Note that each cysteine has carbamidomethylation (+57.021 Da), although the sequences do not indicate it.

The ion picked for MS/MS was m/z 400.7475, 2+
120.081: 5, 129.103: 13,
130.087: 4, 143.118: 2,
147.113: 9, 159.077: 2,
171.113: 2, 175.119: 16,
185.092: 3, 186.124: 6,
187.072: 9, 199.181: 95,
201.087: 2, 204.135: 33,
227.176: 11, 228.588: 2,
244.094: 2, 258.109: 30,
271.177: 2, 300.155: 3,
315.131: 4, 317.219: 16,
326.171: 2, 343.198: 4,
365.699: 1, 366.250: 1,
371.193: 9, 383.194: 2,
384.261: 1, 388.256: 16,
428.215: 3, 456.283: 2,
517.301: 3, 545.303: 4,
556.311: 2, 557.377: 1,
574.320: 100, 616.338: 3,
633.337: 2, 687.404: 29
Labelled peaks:
y1 +K 147.113
y2 +G 204.135
y3 +L 317.219
y4 +A 388.256
y5 +E 517.301
y6 +G 574.320
y7 +I 687.404
b2 +LI 227.176
y1-H2O 129.103
y1-NH3 130.087
y2-H2O 186.124
y6-H2O 556.311
a2 199.181
int. IG-CO 143.118
int. GE-CO 159.077
int. IG 171.113
int. GE 187.072
int. EA 201.087
int. GEA 258.109
int. IGE 300.155
int. IGEA 371.193
Putative IDs:
1. LIGEALGK (0.99)
Chemical formula: C36H65N9O11
Mass error: +0.1 ppm
Share of listed intensity explained: 86%
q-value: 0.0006
Order taken from the database: none

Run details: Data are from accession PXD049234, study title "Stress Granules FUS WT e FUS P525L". The origin of the sample is Homo sapiens. The study characterises the protein content of stress granules in a neural human cell model carrying wild-type FUS or the ALS-linked FUS P525L mutant. Stress granules induced by arsenite were immunoprecipitated through GFP-tagged G3BP1, with beads-only controls, in triplicate. Protein digestion was performed with trypsin. Setup: Orbitrap Exploris 480, HCD.